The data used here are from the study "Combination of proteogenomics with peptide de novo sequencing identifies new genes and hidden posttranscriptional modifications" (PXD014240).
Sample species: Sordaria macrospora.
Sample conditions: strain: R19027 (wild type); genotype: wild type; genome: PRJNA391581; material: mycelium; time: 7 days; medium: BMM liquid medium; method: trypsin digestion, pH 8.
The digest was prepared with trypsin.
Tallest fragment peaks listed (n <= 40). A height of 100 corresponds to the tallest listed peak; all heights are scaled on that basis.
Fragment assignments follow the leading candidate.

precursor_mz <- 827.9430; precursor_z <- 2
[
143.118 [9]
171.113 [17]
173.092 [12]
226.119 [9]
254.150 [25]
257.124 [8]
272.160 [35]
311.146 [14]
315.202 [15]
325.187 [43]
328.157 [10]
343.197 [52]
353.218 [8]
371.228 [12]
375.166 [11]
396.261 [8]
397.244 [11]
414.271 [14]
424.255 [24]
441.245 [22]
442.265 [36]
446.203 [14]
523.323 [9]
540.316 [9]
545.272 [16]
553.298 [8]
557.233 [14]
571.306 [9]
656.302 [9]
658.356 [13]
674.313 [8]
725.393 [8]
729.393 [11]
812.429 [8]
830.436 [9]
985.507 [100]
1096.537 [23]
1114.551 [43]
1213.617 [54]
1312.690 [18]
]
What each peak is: 257.124 (y2), 328.157 (y3), 441.245 (y4), 540.316 (y5), 725.393 (y7), 985.507 (y9), 1114.551 (y10), 1213.617 (y11), 1312.690 (y12), 171.113 (b2), 272.160 (b3), 343.197 (b4), 442.265 (b5), 1096.537 (y10-H2O), 254.150 (b3-H2O), 325.187 (b4-H2O), 424.255 (b5-H2O), 523.323 (b6-H2O), 143.118 (a2), 315.202 (a4), 414.271 (a5), 173.092 (int. AT), 371.228 (int. TAVV), 375.166 (int. PYN), 446.203 (int. PYNA), 545.272 (int. PYNAV), 658.356 (int. PYNAVL)
First choice: VATAVVEPYNAVLATH (99%)
Cleavages seen: 11 of 15
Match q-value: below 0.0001
Order not shown by the fragments: V1-A2, P8-Y9, N10-A11, T15-H16